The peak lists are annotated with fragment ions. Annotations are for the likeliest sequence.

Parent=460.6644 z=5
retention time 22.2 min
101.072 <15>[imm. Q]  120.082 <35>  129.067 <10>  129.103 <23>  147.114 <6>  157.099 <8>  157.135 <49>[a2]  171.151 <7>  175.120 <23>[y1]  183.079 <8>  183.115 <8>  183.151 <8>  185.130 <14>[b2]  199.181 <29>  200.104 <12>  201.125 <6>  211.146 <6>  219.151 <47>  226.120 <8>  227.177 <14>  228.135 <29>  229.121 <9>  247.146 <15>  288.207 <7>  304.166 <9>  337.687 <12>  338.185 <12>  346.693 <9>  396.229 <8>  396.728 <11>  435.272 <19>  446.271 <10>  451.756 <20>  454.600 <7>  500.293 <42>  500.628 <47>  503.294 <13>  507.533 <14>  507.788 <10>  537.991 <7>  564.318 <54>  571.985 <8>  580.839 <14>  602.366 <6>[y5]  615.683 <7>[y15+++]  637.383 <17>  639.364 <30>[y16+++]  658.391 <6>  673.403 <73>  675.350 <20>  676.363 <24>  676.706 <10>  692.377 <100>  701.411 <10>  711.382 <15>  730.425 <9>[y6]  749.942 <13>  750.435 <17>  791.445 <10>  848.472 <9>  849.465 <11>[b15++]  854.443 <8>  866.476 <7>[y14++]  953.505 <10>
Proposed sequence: AIAQAIEQKDKPYLQDLAKR - 0.90
PTMs: none
Chemical formula: C102H171N29O31
Error: +7.0 ppm
Bond coverage: 7 of 19
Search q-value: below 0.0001
Taxon: Acididesulfobacillus acetoxydans
Measured neutral mass: 2298.286 Da

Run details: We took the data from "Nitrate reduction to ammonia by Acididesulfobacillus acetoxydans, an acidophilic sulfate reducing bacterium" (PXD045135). Derived from Acididesulfobacillus acetoxydans. Peptides were generated by digestion with trypsin. For these measurements the instrument was Orbitrap Exploris 480 and fragmentation was done by HCD.